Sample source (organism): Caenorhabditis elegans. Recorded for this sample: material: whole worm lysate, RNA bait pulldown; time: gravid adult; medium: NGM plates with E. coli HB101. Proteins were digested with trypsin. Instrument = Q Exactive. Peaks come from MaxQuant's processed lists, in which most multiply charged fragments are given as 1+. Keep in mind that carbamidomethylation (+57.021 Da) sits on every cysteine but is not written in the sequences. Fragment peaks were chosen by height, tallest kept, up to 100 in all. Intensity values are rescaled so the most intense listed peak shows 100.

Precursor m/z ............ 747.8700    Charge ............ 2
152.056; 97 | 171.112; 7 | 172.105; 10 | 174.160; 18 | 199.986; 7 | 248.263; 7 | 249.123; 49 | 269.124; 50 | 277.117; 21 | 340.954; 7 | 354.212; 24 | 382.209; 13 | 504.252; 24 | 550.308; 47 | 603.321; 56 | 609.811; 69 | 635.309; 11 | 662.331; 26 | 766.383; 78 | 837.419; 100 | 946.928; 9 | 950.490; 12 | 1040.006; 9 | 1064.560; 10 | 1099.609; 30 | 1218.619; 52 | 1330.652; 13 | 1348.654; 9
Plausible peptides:
#1 FEPGNLAYVTGGRN, 99%
Chemical formula: C66H99N19O21
Intensity explained: 59%
Bond coverage: 5 of 13
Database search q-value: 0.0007
Taxon: Caenorhabditis elegans
Observed mass: 1493.725 Da
Order not shown by the fragments: F1-E2, P3-L6, T10-N14
Ions assigned: 249.12 is a2, 269.12 is PGN internal, 277.12 is b2, 382.21 is PGNL internal, 504.25 is y5, 603.32 is y6, 609.81 is y12++, 766.38 is y7, 837.42 is y8, 1218.62 is y12